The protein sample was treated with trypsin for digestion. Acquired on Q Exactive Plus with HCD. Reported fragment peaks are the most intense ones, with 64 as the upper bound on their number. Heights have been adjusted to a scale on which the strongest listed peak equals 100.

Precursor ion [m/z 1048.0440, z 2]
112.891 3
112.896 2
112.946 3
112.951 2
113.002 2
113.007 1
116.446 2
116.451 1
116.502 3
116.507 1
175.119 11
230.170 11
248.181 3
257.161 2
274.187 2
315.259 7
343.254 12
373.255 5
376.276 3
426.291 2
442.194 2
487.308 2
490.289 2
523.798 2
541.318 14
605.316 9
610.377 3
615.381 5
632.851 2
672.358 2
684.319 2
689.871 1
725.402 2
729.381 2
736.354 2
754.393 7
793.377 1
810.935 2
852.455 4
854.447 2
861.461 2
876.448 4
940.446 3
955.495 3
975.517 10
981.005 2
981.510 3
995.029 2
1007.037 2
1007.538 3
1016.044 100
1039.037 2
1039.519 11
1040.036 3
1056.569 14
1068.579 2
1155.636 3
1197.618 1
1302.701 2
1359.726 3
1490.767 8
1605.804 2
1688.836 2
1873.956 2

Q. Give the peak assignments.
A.
175.119  y1
274.187  y2
373.255  y3
615.381  y5
1056.569  y9
1155.636  y10
1302.701  y11
1359.726  y12
1490.767  y13
1605.804  y14
343.254  b1
490.289  b2
605.316  b3
736.354  b4
793.377  b5
940.446  b6
1039.519  b7
257.161  y2-NH3
1688.836  y15-CH4SO
426.291  b2-CH4SO
541.318  b3-CH4SO
672.358  b4-CH4SO
729.381  b5-CH4SO
876.448  b6-CH4SO
975.517  b7-CH4SO
315.259  a1
1016.044  parent-CH4SO++
1039.037  parent-H2O++
442.194  int PNTE
684.319  int PNTEIE
230.170  intact tag

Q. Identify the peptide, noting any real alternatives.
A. (+229.16)-LM(+15.99)DMGFVPNTEIEVVR
Match confidence: secure

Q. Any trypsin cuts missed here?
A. Count: 0.

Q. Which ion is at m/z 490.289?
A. It is b2 at m/z 490.289: the first 2 residues (LM), charge 1+.

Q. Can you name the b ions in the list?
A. b1, b2, b3, b4, b5, b6 and b7.

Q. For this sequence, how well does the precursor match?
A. theoretical_mz=1048.0419; error=+2.0 ppm.